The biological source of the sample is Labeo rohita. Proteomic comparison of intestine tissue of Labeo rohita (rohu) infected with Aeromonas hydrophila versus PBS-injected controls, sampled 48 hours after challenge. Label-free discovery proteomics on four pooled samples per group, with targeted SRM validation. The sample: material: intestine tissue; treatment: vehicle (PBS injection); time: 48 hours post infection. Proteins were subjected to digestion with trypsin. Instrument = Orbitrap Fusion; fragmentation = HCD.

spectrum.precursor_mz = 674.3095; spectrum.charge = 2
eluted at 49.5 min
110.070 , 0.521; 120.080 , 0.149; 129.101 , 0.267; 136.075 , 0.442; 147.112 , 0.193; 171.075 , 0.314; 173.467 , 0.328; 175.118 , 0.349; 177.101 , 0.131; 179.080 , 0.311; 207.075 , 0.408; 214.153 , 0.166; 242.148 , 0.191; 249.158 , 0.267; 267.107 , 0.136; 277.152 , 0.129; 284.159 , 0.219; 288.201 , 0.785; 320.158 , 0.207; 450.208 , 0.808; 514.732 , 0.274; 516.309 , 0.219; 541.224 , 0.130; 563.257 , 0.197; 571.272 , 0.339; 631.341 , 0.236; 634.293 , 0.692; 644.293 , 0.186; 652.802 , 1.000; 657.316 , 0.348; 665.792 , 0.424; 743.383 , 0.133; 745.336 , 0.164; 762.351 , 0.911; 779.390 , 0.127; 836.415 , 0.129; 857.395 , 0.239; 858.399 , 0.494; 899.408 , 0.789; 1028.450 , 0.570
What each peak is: 762.35 = y6, 450.21 = y7++, 899.41 = y7, 634.29 = y5, 1028.45 = y8, 110.07 = Imm-H, 136.08 = Imm-Y, 665.79 = precursor-NH3++, 207.08 = b1, 175.12 = y1, 571.27 = y9++, 179.08 = a1, 514.73 = y8++, 320.16 = b2, 563.26 = y4, 267.11 = internal-EH
Proposed peptide: [Carbamyl]-YLEHQAMQER
Confidence in the match: 90%
Not ruled out: none close
Residues whose order the peaks leave open: M7-E9